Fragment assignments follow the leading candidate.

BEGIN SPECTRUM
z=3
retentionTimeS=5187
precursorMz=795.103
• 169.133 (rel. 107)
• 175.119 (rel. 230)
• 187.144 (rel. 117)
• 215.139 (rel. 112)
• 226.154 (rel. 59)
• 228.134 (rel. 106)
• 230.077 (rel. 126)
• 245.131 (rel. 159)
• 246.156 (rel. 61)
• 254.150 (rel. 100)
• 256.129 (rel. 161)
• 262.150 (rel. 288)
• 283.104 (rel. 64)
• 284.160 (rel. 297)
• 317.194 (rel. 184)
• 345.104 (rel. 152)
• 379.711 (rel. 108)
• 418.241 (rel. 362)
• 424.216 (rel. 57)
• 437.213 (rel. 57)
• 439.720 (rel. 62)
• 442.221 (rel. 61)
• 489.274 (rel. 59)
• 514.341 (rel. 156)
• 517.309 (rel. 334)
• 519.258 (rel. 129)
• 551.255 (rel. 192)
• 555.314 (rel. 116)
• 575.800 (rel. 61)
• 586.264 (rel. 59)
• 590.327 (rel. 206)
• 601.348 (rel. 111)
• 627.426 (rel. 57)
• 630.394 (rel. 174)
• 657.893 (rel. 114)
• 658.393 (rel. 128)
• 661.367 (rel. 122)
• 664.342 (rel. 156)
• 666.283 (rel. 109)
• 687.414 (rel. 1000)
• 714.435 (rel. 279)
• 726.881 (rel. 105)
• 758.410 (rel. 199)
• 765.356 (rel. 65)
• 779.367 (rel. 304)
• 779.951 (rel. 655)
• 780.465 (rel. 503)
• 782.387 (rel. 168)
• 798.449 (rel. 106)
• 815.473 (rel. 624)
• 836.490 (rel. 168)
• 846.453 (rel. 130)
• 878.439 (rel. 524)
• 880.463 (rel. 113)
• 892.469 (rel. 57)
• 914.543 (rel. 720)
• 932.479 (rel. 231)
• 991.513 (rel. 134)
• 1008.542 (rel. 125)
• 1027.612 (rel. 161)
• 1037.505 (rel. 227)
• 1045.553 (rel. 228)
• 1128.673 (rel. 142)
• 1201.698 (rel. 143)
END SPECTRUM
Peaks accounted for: 175.119: y1 | 246.156: y2 | 317.194: y3 | 418.241: y4 | 517.309: y5 | 630.394: y6 | 687.414: y7 | 815.473: y8 | 914.543: y9 | 1128.673: y11 | 555.314: b6 | 798.449: y8-NH3 | 284.160: b3-H2O | 782.387: b9-H2O | 254.150: int(PGV)
What it could be:
1) STLPGVGGMSPVTATLVQGLVTAAR, 0.99
Formula: C103H179N29O33S
Bond coverage: 11 of 24
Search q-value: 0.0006
Measured neutral mass: 2382.287 Da
Residues whose order the peaks leave open: S1-V6, G7-A14, T15-L16

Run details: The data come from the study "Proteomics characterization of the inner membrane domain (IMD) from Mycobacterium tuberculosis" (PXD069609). Organism: Mycobacterium tuberculosis TBR27. The sample: material: inner membrane domain fraction; medium: Middlebrook 7H9 with OADC. Protein digestion was performed with trypsin. Acquisition was done on Q Exactive.